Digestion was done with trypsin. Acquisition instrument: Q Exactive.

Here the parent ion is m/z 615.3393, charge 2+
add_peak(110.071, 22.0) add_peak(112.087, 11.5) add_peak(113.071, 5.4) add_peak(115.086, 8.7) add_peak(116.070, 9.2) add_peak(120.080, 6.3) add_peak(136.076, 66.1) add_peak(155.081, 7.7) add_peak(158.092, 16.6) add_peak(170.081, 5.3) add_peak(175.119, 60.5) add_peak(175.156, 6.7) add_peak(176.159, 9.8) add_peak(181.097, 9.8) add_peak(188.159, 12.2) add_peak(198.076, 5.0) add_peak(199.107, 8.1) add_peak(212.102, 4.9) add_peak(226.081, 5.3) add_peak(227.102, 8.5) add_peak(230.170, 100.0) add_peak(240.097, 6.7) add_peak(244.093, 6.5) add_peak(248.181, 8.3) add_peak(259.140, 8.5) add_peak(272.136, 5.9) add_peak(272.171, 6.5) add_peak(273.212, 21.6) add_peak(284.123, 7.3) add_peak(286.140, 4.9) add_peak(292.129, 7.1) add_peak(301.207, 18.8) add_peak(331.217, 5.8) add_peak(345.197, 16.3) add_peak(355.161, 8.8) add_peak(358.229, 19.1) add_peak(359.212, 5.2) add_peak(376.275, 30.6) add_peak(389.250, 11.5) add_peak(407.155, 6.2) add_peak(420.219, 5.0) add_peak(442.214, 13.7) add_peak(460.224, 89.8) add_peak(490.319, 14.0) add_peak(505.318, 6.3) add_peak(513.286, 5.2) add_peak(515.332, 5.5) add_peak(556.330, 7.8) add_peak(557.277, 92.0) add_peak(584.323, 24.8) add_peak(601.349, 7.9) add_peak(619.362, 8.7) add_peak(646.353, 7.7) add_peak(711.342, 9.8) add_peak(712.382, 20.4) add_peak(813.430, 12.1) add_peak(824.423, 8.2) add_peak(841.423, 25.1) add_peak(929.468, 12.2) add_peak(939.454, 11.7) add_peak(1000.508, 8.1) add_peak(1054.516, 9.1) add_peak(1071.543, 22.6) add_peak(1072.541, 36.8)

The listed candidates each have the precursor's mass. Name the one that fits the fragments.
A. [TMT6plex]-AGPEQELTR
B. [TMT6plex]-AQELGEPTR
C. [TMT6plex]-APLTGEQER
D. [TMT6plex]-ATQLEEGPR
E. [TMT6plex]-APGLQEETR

A
Series b and y, matched ions: 9 for A, 3 for B, 3 for C, 4 for D and 3 for E.

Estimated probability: 99%
What each peak is:
m/z 112.087: imm R-17
m/z 158.092: y1-17
m/z 175.119: y1
m/z 230.170: whole tag
m/z 259.140: y2-17
m/z 273.212: a1
m/z 284.123: GPE internal
m/z 301.207: b1
m/z 355.161: PEQ internal
m/z 358.229: b2
m/z 389.250: y3
m/z 556.330: a4
m/z 584.323: b4
m/z 646.353: y5
m/z 712.382: b5
m/z 813.430: a6
m/z 841.423: b6
m/z 929.468: y8